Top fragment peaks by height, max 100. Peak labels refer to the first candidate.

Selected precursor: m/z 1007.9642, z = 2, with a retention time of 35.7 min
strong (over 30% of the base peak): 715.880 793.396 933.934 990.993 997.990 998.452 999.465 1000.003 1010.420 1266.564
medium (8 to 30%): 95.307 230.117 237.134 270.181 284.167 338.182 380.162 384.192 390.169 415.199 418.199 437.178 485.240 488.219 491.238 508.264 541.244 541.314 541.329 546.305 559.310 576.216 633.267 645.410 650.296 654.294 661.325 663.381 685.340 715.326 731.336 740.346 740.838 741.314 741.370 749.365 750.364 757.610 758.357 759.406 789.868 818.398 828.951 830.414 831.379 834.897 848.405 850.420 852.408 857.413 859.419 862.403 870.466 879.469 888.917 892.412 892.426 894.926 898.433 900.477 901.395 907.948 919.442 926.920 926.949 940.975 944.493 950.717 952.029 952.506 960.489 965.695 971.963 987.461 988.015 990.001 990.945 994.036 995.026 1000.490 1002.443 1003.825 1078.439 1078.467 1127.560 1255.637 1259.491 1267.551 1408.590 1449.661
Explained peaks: parent-NH3^2+ (999.465), y11 (1266.564), y7 (862.403), y6-NH3 (731.336), y4 (546.305), b6 (650.296), b12 (1267.551), b8 (850.420), y5 (661.325), b7 (749.365), b3 (380.162), b4 (437.178), y3 (418.199), b6-NH3 (633.267), y14^2+ (789.868), b9-H2O (919.442), y13^2+ (740.346), y9 (1078.467), y15^2+ (818.398)
Proposed peptide: TMFGVNVTSSENSDKENR
Estimated probability: 99%
Modifications: none; Calculated monoisotopic mass: 2013.9062 Da; Precursor error: +3.8 ppm; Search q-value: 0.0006; Stretches of unproven order: T1-F3, S10-E11, E16-R18

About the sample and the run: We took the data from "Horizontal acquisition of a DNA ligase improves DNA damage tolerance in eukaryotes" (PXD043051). The sample analysed here came from Adineta vaga. Experimental condition: material: whole animal soluble protein extract. The proteins were cleaved with trypsin. For these measurements the instrument was timsTOF Pro.